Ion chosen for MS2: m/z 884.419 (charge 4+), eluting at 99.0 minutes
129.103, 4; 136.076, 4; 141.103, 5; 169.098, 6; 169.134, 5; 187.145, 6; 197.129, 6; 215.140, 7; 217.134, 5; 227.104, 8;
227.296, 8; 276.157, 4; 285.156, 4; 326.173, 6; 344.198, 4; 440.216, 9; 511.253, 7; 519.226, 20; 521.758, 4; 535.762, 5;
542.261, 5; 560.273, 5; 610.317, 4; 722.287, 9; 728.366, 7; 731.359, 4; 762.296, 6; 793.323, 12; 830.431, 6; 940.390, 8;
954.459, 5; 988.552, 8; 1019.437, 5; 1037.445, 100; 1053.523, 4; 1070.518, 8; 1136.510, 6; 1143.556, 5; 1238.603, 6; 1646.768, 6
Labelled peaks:
276.16  y2
722.29  y6
793.32  y7
940.39  y8
1037.45  y9
519.23  y9^2
1136.51  y10
1646.77  y15
215.14  b2
731.36  b8
830.43  b9
129.10  y1-H2O
1019.44  y9-H2O
197.13  b2-H2O
1143.56  b12-H2O
187.15  a2
141.10  internal PA-CO
169.10  internal PA
227.10  internal EP
285.16  internal VNA
326.17  internal PEV
344.20  internal PVF
440.22  internal PEVN
511.25  internal PEVNA
560.27  internal PVFSE
Peptide: ITTEASAGVETTPAPVFSEPEVNAVPFASDEDEK
ID confidence: good
Calculated mass: 3533.6573 Da; Observed mass: 3533.647 Da

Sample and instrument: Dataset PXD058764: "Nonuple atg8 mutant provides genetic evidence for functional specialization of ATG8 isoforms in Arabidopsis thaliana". Material from Arabidopsis thaliana was analysed. Recorded for this sample: strain: Col-0; material: seedlings, 7-day-old; extract: streptavidin pull-down of biotinylated proteins, on-bead trypsin digest. Digestion was done with trypsin. MS2 spectra: HCD, acquired on Orbitrap Exploris 480.